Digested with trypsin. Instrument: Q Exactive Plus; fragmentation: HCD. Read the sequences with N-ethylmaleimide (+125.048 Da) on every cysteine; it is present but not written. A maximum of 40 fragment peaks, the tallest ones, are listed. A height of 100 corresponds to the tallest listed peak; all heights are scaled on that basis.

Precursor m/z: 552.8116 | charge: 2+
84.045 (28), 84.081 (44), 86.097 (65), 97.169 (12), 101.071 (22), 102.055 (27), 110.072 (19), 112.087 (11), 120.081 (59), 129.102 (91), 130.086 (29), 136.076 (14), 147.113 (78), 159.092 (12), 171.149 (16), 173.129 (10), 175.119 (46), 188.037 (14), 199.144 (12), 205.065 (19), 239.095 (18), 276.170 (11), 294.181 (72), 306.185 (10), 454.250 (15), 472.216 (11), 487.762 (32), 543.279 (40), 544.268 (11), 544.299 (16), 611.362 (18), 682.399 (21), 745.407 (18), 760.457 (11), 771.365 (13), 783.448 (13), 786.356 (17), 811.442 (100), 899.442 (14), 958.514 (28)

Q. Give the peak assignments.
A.
84.045 → imm. E-H2O
84.081 → imm. K-NH3
86.097 → imm. L/I
101.071 → imm. Q
102.055 → imm. E
112.087 → imm. R-NH3
120.081 → imm. F
129.102 → y1-H2O
130.086 → y1-NH3
147.113 → y1
276.170 → y2-H2O
294.181 → y2
306.185 → b5++
544.299 → prec-NH3++
611.362 → b5
682.399 → b6
783.448 → a7
811.442 → b7
958.514 → b8

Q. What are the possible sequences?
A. RIQNVAEFK
Posterior probability: 0.99